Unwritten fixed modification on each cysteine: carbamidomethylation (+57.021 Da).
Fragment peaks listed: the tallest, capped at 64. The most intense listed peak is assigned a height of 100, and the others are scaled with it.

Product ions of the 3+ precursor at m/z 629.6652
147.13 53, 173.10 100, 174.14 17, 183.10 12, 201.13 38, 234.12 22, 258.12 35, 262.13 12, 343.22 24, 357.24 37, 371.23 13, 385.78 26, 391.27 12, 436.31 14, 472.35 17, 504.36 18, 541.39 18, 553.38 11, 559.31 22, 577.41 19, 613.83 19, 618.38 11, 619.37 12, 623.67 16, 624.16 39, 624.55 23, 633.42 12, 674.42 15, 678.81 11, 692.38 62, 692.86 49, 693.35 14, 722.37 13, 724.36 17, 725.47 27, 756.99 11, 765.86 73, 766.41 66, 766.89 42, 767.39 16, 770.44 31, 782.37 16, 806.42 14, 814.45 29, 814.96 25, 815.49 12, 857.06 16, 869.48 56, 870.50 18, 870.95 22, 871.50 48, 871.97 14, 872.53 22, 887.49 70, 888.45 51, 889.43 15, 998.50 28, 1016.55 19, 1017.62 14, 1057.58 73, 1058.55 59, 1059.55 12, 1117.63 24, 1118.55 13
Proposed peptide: SIRPSPSGSFTHEFPIK (prob. 99%)
Mods: none
Elemental formula: C86H131N23O25
Taxon: Nitrosopumilus maritimus
Order taken from the database: S1-I2, R3-S5, P6-S7, F14-P15
Peak identities: a2 173.10, y14++ or b14++ 765.86, b13++ 692.38, b9 869.48, y1 147.13, y7 871.50, b2 201.13, y3 or b3 357.24, y6 770.44, b15++ 814.45, b10-H2O 998.50, b7 725.47, y6++ 385.78, b11 1117.63, b11++ 559.31, b16++ 870.95, b10 1016.55, y4 504.36, b5 541.39, b9 M+1 870.50, b8 782.37, parent-H2O+++ 623.67, b10 M+1 1017.62, b4-H2O or y7++ 436.31, b11 M+1 1118.55, b2-H2O 183.10, y5 633.42, y9++ 553.38, b14-H2O++ or y14-H2O++ 756.99

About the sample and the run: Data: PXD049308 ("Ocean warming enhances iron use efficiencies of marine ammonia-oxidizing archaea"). This sample is of Nitrosopumilus maritimus SCM1 origin. Experimental condition: strain: SCM1; material: whole cells; medium: trace metal clean medium with 1 mM ammonia. The peptides result from digestion with trypsin. The instrument was Orbitrap Fusion. Expect fragment mass errors of up to 0.5 m/z.